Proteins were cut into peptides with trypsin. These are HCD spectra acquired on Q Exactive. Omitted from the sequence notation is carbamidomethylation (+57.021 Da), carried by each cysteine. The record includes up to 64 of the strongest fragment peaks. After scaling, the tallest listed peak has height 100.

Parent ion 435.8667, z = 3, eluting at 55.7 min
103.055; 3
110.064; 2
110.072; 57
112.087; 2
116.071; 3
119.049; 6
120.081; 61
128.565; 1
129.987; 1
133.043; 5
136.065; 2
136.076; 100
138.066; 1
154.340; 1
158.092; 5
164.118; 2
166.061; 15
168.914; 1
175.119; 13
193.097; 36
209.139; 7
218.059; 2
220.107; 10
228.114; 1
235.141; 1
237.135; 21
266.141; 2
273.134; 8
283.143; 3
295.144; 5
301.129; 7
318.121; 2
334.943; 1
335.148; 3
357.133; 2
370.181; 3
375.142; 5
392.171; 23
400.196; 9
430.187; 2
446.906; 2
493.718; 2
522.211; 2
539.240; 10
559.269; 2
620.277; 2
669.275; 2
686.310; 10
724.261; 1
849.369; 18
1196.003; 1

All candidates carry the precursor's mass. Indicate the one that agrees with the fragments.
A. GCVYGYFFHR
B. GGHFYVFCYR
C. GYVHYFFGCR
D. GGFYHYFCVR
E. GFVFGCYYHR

Chosen: C (GYVHYFFGCR).

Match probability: 99%
Matched peaks: 136.076: Imm-Y | 120.081: Imm-F | 110.072: Imm-H | 193.097: a2+ | 392.171: y3+ | 237.135: int. VH | 849.369: y6+ | 175.119: y1+ | 539.240: y4+ | 220.107: b4-H2O++ | 686.310: y5+ | 400.196: int. YVH | 273.134: int. HY-CO | 301.129: int. HY | 209.139: int. VH-CO | 295.144: int. FF | 158.092: y1-NH3+ | 375.142: y3-NH3+ | 133.043: Imm-C(cam) | 335.148: y2+ | 522.211: y4-NH3+ | 493.718: y7++ | 218.059: int. GC | 430.187: prec-NH3+++ | 318.121: y2-NH3+ | 620.277: b5+ | 112.087: Imm-R-NH3 | 669.275: y5-NH3+